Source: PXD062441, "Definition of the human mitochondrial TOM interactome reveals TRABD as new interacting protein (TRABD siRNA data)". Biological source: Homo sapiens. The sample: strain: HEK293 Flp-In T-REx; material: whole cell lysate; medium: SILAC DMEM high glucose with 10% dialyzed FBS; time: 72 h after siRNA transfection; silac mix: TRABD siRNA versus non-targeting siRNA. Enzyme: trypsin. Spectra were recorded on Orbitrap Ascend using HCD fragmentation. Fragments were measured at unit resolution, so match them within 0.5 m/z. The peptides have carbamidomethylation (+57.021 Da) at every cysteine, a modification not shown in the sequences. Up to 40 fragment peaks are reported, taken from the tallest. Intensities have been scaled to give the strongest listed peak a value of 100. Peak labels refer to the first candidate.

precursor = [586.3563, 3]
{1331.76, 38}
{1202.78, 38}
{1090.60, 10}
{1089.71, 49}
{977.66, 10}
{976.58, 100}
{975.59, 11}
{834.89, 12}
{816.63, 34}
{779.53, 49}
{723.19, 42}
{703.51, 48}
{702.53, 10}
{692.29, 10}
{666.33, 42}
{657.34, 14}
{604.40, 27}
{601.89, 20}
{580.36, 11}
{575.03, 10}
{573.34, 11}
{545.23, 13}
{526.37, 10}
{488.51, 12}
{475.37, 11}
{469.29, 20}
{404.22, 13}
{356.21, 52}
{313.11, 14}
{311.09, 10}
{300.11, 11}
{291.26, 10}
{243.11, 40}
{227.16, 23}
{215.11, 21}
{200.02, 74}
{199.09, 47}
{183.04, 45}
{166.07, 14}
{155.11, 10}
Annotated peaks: 976.58 y8, 200.02 b2, 779.53 y13(2+), 1089.71 y9, 703.51 y6, 183.04 b2-NH3, 666.33 y11(2+), 723.19 y12(2+), 1331.76 y11, 1202.78 y10, 816.63 y7, 604.40 y5, 601.89 y10(2+), 313.11 b3, 545.23 y9(2+), 404.22 y3, 475.37 y4, 580.36 precursor-H2O(3+), 977.66 y8 iso1, 1090.60 y9 iso1, 155.11 y1, 291.26 y2
Hits:
#1 AQIIELLCIVEALK[Label:13C(6)15N(2)]K[Label:13C(6)15N(2)] - 0.99
Precursor error: -1.9 ppm | Bonds covered: 13 of 14 | Protein: CD2-associated protein (CD2AP, Q9Y5K6) | Protein's organism: Homo sapiens